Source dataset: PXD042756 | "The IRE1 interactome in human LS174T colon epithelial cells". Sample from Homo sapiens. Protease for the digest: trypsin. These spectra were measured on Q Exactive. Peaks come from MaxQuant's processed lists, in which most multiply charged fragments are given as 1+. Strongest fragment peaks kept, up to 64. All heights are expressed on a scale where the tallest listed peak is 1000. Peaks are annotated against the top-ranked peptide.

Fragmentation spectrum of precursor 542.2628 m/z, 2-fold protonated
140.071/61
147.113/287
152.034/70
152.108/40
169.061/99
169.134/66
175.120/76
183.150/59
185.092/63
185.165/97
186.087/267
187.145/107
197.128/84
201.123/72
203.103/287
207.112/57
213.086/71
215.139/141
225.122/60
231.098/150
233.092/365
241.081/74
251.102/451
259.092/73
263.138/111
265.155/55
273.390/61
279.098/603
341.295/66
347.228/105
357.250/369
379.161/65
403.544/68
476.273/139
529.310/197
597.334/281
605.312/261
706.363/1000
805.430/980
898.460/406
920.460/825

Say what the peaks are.
147.113	y1
201.123	int(VT)
203.103	int(TE-CO)
213.086	int(TE-H2O)
231.098	int(TE)
241.081	int(EE-H2O)
251.102	a2
259.092	int(EE)
279.098	b2
347.228	y3
476.273	y4
605.312	y5
706.363	y6
805.430	y7
920.460	y8

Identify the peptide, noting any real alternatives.
YDVTEESIK (high)

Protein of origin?
Eukaryotic translation initiation factor 4B (EIF4B, P23588), residues 105 to 113.